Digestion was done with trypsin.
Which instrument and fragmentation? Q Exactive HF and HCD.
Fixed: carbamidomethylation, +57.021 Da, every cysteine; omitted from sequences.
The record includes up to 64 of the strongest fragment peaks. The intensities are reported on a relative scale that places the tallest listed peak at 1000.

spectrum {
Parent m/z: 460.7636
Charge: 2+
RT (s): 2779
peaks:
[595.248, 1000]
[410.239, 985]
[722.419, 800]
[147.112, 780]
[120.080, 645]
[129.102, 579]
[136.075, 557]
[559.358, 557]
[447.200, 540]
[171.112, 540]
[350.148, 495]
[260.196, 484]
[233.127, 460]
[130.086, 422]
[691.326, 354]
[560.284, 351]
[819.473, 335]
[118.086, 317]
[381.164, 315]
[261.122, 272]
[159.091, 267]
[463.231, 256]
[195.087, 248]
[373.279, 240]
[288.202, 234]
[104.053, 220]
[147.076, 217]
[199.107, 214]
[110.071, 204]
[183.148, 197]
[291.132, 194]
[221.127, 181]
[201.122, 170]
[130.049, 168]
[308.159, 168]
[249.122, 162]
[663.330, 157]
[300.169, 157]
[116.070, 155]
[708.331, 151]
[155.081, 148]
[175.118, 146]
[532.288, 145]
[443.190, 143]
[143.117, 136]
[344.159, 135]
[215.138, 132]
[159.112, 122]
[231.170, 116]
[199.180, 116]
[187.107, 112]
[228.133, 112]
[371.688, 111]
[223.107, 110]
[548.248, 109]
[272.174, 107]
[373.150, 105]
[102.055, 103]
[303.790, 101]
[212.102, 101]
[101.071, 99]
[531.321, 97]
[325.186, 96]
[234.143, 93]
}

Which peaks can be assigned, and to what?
[(147.112, "y1"), (260.196, "y2"), (373.279, "y3"), (559.358, "y4"), (722.419, "y5"), (819.473, "y6"), (410.239, "y6(2+)"), (199.107, "b2"), (548.248, "b4"), (129.102, "y1-H2O"), (130.086, "y1-NH3"), (344.159, "b3-H2O"), (171.112, "a2"), (447.200, "int PYW"), (463.231, "int YWI"), (560.284, "int PYWI"), (136.075, "Y immonium"), (159.091, "W immonium")]

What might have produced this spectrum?
TPYWIIK, 99%

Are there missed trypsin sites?
Zero missed sites.

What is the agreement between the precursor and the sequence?
m/z calculated: 460.7656. Resulting error: -4.4 ppm.